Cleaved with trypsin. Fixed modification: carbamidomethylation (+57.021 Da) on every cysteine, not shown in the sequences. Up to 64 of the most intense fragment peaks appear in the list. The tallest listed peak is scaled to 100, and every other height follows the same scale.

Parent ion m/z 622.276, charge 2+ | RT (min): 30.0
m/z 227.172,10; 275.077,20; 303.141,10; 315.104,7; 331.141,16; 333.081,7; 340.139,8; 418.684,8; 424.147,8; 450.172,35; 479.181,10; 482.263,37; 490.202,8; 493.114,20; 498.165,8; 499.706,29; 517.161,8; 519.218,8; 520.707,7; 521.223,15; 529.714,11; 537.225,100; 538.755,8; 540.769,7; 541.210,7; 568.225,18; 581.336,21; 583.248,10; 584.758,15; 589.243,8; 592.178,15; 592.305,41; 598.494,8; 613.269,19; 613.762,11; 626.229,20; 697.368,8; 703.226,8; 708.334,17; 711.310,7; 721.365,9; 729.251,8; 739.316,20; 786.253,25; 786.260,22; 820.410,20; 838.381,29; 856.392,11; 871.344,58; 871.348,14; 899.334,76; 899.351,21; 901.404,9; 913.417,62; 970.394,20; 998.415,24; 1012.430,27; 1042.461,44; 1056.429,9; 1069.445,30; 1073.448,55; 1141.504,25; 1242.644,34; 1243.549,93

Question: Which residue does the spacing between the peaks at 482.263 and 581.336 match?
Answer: Difference 99.073, in line with valine (V) (residue mass 99.068).

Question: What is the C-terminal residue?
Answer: G, glycine.

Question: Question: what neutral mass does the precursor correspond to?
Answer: From (m/z − 1.00728) × 2 we get 1242.537 Da.

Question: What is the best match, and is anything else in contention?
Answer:
#1 GICGCDVHGIVG 0.98

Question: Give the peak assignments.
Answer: y5 = 482.263, y6 +V = 581.336, y8 +CD = 856.392, y9 +G = 913.417, y10 +C = 1073.448, y10^2+ = 537.225, b3 +GIC = 331.141, b8 = 899.351, b8^2+ = 450.172, b10 +GI = 1069.445, b11^2+ +V = 584.758, y8-H2O = 838.381, a3 = 303.141, a8 = 871.348, p-H2O^2+ = 613.269, p-NH3^2+ = 613.762, p = 1243.549, internal GCD = 333.081, internal CGCD = 493.114

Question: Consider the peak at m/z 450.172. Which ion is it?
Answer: The peak at m/z 450.172 is b8^2+: the first 8 residues (GICGCDVH), charge 2+.

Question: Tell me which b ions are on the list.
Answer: b3, b8, b10 and b11.